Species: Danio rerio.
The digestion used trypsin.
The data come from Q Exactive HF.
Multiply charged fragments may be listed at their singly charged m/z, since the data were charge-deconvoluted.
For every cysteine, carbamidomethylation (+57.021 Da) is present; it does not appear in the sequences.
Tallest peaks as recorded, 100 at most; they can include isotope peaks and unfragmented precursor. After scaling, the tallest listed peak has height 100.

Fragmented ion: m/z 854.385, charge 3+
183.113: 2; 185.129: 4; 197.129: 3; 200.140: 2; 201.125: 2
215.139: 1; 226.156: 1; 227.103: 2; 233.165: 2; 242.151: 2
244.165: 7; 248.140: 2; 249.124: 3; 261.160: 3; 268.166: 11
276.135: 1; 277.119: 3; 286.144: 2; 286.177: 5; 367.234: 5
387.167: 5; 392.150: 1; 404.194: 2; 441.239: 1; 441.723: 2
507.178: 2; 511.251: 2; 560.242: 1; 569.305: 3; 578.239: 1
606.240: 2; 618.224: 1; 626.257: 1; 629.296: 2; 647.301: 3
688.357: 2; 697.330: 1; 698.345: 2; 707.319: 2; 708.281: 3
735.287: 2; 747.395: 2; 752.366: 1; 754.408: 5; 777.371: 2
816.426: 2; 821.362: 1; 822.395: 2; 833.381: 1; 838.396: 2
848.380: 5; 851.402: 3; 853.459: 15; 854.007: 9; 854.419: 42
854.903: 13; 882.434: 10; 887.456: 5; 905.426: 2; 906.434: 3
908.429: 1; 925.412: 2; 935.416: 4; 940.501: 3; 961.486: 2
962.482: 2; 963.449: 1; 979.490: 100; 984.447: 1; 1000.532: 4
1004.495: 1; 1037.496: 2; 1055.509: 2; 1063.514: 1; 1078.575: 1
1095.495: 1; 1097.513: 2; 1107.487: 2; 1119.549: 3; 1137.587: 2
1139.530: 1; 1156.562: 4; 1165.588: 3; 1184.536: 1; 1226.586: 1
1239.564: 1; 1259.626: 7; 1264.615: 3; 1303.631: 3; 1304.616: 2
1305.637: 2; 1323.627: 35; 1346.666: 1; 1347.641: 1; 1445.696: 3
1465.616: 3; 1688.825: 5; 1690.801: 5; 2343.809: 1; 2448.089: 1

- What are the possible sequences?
  1) FEDDVELSCTAESVPPSTYTWK - high

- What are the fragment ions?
  979.490 is y8; 882.434 is y7; 848.380 is b7; 935.416 is b8; 249.124 is a2; 277.119 is b2; 647.301 is int PPSTYT; 1165.588 is y10; 507.178 is b4; 905.426 is y16-NH3++; 962.482 is y8-NH3; 606.240 is b5; 441.723 is y7++; 961.486 is y8-H2O; 735.287 is b6; 698.345 is y5; 286.144 is int PST; 1347.641 is y12-H2O; 1078.575 is y9; 392.150 is b3

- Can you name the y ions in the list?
  y5, y7, y8, y9 and y10.